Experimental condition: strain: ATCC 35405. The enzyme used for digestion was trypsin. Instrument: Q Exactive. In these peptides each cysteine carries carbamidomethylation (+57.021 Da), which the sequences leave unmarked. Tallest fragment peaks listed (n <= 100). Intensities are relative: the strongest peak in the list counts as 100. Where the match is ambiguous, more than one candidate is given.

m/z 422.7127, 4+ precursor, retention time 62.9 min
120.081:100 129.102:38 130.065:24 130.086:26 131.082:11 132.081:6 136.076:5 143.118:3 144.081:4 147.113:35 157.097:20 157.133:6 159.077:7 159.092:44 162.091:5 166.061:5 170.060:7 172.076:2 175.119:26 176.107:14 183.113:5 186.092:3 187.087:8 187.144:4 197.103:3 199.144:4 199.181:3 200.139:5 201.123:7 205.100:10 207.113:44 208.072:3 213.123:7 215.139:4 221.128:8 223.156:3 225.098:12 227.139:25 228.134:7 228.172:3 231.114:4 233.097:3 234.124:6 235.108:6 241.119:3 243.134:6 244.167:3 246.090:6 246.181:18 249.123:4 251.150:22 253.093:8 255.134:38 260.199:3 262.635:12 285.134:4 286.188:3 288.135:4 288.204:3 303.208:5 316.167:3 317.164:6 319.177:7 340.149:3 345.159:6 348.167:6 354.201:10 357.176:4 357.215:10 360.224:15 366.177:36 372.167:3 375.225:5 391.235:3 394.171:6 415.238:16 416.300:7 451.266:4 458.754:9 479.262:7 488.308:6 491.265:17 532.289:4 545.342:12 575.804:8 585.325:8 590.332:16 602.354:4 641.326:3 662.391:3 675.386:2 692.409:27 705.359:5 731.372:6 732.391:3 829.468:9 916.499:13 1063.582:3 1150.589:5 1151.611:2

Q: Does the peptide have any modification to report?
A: No.

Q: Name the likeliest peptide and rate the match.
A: ASFTMSFSHFEIKR, almost certain, 99%

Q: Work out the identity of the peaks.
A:
120.081: imm. F
131.082: a2
159.077: b2
175.119: y1
200.139: y3-NH3(2+)
286.188: y2-NH3
288.135: b3-H2O
372.167: internal FSH
415.238: y6(2+)
416.300: y3
458.754: y7(2+)
532.289: y8(2+)
545.342: y4
575.804: y9(2+)
641.326: y10(2+)
675.386: y5-NH3
692.409: y5
829.468: y6
916.499: y7